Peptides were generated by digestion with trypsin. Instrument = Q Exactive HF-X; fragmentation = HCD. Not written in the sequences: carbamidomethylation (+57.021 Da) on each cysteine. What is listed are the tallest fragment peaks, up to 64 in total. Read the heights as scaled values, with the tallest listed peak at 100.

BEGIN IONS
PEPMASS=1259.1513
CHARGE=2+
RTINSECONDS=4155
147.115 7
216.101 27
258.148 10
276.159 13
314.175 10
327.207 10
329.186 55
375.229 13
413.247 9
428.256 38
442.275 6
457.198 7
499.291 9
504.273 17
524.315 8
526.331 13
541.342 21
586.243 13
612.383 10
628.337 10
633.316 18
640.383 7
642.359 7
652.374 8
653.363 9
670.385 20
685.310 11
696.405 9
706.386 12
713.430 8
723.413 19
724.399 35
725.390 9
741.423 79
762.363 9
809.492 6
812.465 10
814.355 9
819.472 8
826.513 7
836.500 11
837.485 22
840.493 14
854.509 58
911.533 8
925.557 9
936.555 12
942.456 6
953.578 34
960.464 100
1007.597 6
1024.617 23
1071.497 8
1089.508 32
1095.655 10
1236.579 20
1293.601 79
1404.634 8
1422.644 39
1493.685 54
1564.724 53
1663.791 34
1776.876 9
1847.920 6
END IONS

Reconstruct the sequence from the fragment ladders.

Charge 2+ and m/z 1259.1513 put the neutral mass of the precursor at 2516.288 Da.

y series | from C-terminus | start H2O + H+ (19.018):
y1 147.115: +128.097 = K
y2 276.159: +129.044 = E
y3 375.229: +99.070 = V
y4 504.273: +129.044 = E
y5 633.316: +129.043 = E
y6 762.363: +129.047 = E
y8 960.464: +198.101 = possibly P + T
y9 1089.508: +129.044 = E
y10 1236.579: +147.071 = F
y11 1293.601: +57.022 = G
y12 1422.644: +129.043 = E
y13 1493.685: +71.041 = A
y14 1564.724: +71.039 = A
y15 1663.791: +99.067 = V
y16 1776.876: +113.085 = L/I
y17 1847.920: +71.044 = A
Beyond the last y ion, up to the whole peptide (MH+): 669.38 = a gap of unknown composition

With a proton (1.007) as the starting point, the b ladder from the N-terminus reads:
b2 216.101: +215.094 = possibly N + T, or Q + S
b3 329.186: +113.085 = L/I
b4 428.256: +99.070 = V
b5 541.342: +113.086 = L/I
b6 670.385: +129.043 = E
b7 741.423: +71.038 = A
b8 854.509: +113.086 = L/I
b9 953.578: +99.069 = V
b10 1024.617: +71.039 = A
b11 1095.655: +71.038 = A

These steps get as far as <215.094>LVLEALVAAEGFE<198.101>EEEVEK, leaving the gaps open. Each L may be isoleucine.

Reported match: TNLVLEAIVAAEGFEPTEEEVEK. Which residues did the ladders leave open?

TN weighs 215.091, for the gap of 215.094.
PT weighs 198.100, for the gap of 198.101.
The peptide's calculated mass is 2516.253 Da.

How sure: 0.99
Explained peaks: y1 (147.115); b2 (216.101); y2-H2O (258.148); y2 (276.159); internal-LEA (314.175); internal-NLV (327.207); b3 (329.186); y3 (375.229); internal-VLEA (413.247); b4 (428.256); internal-EPTE (457.198); y4 (504.273); b5-NH3 (524.315); b5 (541.342); internal-PTEEE (586.243); y5 (633.316); b6-H2O (652.374); b6-NH3 (653.363); b6 (670.385); internal-PTEEEV (685.310); a7 (713.430); b7-H2O (723.413); b7-NH3 (724.399); b7 (741.423); y6 (762.363); a8 (826.513); b8-H2O (836.500); b8-NH3 (837.485); b8 (854.509); b9-NH3 (936.555); y8-H2O (942.456); b9 (953.578); y8 (960.464); b10-NH3 (1007.597); b10 (1024.617); y9-H2O (1071.497); y9 (1089.508); b11 (1095.655); y10 (1236.579); y11 (1293.601); y12-H2O (1404.634); y12 (1422.644); y13 (1493.685); y14 (1564.724); y15 (1663.791); y16 (1776.876); y17 (1847.920)